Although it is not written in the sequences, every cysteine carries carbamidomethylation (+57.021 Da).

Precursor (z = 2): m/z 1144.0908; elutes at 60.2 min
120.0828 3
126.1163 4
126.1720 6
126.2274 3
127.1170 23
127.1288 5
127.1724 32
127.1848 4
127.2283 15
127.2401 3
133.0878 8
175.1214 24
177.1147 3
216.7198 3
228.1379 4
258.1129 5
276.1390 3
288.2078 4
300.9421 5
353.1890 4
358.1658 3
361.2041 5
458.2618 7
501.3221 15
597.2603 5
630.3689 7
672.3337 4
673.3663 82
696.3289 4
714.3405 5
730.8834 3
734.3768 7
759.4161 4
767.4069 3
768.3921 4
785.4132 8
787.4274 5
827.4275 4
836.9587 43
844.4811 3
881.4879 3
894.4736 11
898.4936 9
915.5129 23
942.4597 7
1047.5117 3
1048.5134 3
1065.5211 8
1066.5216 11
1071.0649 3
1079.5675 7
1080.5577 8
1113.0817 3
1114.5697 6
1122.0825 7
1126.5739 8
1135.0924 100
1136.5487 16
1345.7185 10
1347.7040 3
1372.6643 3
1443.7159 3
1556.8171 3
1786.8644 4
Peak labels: 175.1214 = y1+, 288.2078 = y2+, 501.3221 = y4+, 630.3689 = y5+, 759.4161 = y6+, 915.5129 = y7+, 1345.7185 = y11+, 673.3663 = y11++, 730.8834 = y12++, 787.4274 = y13++, 836.9587 = y14++, 894.4736 = y15++, 1079.5675 = y18++, 258.1129 = b2+, 714.3405 = b6+, 827.4275 = b7+, 942.4597 = b8+, 1372.6643 = b12+, 1786.8644 = b15+, 898.4936 = y7-NH3+, 1114.5697 = y9-NH3+, 1443.7159 = y12-NH3+, 1556.8171 = y13-NH3+, 1071.0649 = y18-NH3++, 353.1890 = b3-H2O+, 597.2603 = b5-H2O+, 696.3289 = b6-H2O+, 1048.5134 = b18-NH3++, 1135.0924 = parent-H2O++, 358.1658 = internal-LED
Top hit: EQLEDVLDTLTDREENVLR
ID confidence: near certain
Mods: none; Calculated mass: 2286.1339 Da; Error: +14.5 ppm; Share of listed intensity explained: 64%; Neutral mass: 2286.167 Da; Stretches of unproven order: L3-E4, T9-D12, N16-V17

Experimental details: The sample: material: bacterial cells; medium: meat simulation medium; time: exponential growth phase. The protease used was trypsin. Precursors were fragmented using HCD; instrument: Q Exactive HF-X.